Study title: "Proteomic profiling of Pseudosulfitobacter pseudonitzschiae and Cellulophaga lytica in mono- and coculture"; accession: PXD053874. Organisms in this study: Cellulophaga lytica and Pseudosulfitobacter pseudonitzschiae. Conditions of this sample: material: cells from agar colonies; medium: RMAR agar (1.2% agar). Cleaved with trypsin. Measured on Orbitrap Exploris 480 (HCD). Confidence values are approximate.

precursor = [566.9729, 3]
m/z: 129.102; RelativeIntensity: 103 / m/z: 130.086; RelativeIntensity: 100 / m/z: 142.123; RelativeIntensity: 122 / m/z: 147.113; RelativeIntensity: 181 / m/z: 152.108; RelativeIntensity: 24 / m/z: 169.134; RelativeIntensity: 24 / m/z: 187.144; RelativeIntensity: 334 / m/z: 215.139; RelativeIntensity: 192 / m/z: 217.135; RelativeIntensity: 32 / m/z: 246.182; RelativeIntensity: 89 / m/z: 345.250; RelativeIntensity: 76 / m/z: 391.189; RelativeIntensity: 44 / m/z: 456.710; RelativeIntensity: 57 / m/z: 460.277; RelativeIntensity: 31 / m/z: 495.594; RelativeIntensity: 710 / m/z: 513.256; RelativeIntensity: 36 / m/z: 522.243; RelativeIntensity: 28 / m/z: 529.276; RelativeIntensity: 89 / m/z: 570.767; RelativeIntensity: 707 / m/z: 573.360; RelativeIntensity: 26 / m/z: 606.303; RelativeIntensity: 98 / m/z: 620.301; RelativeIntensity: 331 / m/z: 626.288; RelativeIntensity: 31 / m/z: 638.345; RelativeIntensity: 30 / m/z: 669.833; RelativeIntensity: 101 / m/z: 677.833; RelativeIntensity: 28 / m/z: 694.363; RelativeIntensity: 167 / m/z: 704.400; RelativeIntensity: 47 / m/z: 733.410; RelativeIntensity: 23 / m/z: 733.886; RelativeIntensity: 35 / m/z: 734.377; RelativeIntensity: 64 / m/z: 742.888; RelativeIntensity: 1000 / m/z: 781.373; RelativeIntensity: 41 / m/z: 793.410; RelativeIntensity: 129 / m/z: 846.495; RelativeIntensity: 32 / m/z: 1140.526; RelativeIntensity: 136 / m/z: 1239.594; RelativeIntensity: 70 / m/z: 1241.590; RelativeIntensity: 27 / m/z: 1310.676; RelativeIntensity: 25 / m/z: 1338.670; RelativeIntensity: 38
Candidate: ITPFNRHEMLDVVK
How sure: 99%
Lower-ranked matches: none
Backbone bonds with an ion: 9 of 13
Source protein: succinate dehydrogenase (Celly_1407, F0RHX0)
Protein positions: 184-197
Taxon: Cellulophaga lytica
Measured neutral mass: 1697.897 Da
Assignments:
m/z: 129.102; RelativeIntensity: 103; ion: y1-H2O / m/z: 130.086; RelativeIntensity: 100; ion: y1-NH3 / m/z: 142.123; RelativeIntensity: 122; ion: n/a / m/z: 147.113; RelativeIntensity: 181; ion: y1 / m/z: 152.108; RelativeIntensity: 24; ion: n/a / m/z: 169.134; RelativeIntensity: 24; ion: n/a / m/z: 187.144; RelativeIntensity: 334; ion: a2 / m/z: 215.139; RelativeIntensity: 192; ion: b2 / m/z: 217.135; RelativeIntensity: 32; ion: n/a / m/z: 246.182; RelativeIntensity: 89; ion: y2 / m/z: 345.250; RelativeIntensity: 76; ion: y3 / m/z: 391.189; RelativeIntensity: 44; ion: n/a / m/z: 456.710; RelativeIntensity: 57; ion: n/a / m/z: 460.277; RelativeIntensity: 31; ion: y4 / m/z: 495.594; RelativeIntensity: 710; ion: y12+++ / m/z: 513.256; RelativeIntensity: 36; ion: n/a / m/z: 522.243; RelativeIntensity: 28; ion: n/a / m/z: 529.276; RelativeIntensity: 89; ion: y13+++ / m/z: 570.767; RelativeIntensity: 707; ion: n/a / m/z: 573.360; RelativeIntensity: 26; ion: y5 / m/z: 606.303; RelativeIntensity: 98; ion: n/a / m/z: 620.301; RelativeIntensity: 331; ion: n/a / m/z: 626.288; RelativeIntensity: 31; ion: n/a / m/z: 638.345; RelativeIntensity: 30; ion: n/a / m/z: 669.833; RelativeIntensity: 101; ion: n/a / m/z: 677.833; RelativeIntensity: 28; ion: b11++ / m/z: 694.363; RelativeIntensity: 167; ion: y11++ / m/z: 704.400; RelativeIntensity: 47; ion: y6 / m/z: 733.410; RelativeIntensity: 23; ion: n/a / m/z: 733.886; RelativeIntensity: 35; ion: y12-H2O++ / m/z: 734.377; RelativeIntensity: 64; ion: y12-NH3++ / m/z: 742.888; RelativeIntensity: 1000; ion: y12++ / m/z: 781.373; RelativeIntensity: 41; ion: int(PFNRHE) / m/z: 793.410; RelativeIntensity: 129; ion: y13++ / m/z: 846.495; RelativeIntensity: 32; ion: n/a / m/z: 1140.526; RelativeIntensity: 136; ion: n/a / m/z: 1239.594; RelativeIntensity: 70; ion: n/a / m/z: 1241.590; RelativeIntensity: 27; ion: n/a / m/z: 1310.676; RelativeIntensity: 25; ion: n/a / m/z: 1338.670; RelativeIntensity: 38; ion: n/a